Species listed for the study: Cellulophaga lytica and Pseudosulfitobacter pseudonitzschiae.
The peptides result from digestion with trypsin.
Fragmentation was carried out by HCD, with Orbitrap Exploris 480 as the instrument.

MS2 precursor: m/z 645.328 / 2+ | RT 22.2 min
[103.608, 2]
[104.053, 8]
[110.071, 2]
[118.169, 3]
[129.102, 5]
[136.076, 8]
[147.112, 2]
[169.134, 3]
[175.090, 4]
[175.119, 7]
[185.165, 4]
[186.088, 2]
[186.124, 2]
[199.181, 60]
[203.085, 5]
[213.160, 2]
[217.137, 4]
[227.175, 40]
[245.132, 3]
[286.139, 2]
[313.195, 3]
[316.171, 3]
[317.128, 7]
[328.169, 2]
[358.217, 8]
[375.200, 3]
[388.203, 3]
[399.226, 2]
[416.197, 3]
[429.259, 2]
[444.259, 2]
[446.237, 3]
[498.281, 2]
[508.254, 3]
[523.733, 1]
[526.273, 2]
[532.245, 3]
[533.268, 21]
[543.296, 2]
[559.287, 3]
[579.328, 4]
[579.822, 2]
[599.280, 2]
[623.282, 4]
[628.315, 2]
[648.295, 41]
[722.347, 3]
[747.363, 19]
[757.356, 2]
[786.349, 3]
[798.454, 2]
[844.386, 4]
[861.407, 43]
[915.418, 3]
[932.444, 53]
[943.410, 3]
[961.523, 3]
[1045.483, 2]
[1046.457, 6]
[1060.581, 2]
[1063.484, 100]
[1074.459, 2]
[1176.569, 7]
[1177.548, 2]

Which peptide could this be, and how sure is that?
IIMANVDSAAER (0.99)

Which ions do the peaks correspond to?
104.05 (immonium M); 175.09 (internal MA-CO); 175.12 (y1); 186.09 (internal AN); 199.18 (a2); 203.09 (internal MA); 217.14 (internal IM-CO); 227.18 (b2); 245.13 (internal IM); 316.17 (internal IMA); 317.13 (internal MAN); 358.22 (b3); 375.20 (y3); 416.20 (internal MANV); 446.24 (y4); 523.73 (y10-NH3++); 526.27 (b5-NH3); 532.25 (y10++); 533.27 (y5); 543.30 (b5); 648.30 (y6); 747.36 (y7); 844.39 (y8-NH3); 861.41 (y8); 915.42 (y9-NH3); 932.44 (y9); 1045.48 (y10-H2O); 1046.46 (y10-NH3); 1063.48 (y10); 1176.57 (y11)

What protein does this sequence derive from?
DUF1573 domain-containing protein (Celly_0128, F0RG03, Cellulophaga lytica), residues 28 to 39.

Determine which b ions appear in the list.
b2, b3 and b5.